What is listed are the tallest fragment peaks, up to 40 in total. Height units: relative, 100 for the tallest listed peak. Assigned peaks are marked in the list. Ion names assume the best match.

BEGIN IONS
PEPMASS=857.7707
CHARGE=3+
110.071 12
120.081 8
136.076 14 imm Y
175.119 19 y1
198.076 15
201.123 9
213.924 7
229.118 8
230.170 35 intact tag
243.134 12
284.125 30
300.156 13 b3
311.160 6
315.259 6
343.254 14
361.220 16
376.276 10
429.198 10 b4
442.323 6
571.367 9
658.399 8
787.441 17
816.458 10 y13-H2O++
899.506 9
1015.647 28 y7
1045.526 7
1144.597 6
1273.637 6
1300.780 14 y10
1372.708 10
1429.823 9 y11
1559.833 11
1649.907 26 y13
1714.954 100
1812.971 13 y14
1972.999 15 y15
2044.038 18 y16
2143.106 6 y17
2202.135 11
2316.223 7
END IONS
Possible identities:
* ADIEVAC(cam)YGYEGIDAVK(tmt)EALR | confident
Modified residues: carbamidomethylation on C7 and a TMT 6/10/11-plex tag on K17; Chemical formula: C110[13C]4H180N27[15N]O37S; Calculated mass: 2570.2889 Da; Error: +0.5 ppm; Intensity explained: 39%; Bond coverage: 10 of 20; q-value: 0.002; Source protein: Eukaryotic translation initiation factor 2 subunit 1 (EIF2S1, P05198); Location: 193-213; Species: Homo sapiens; Precursor neutral mass: 2570.290 Da

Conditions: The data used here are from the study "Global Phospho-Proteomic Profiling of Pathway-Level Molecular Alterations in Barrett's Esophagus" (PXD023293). Taxon: Homo sapiens. The sample: material: esophageal biopsy; multiplexed: Barrett's esophagus, paired adjacent normal and non-Barrett's control biopsies. Enzyme used for proteolysis: trypsin. Measured on Q Exactive HF-X. The peak lists were processed by MaxQuant, which moves fragments of known charge to their 1+ m/z.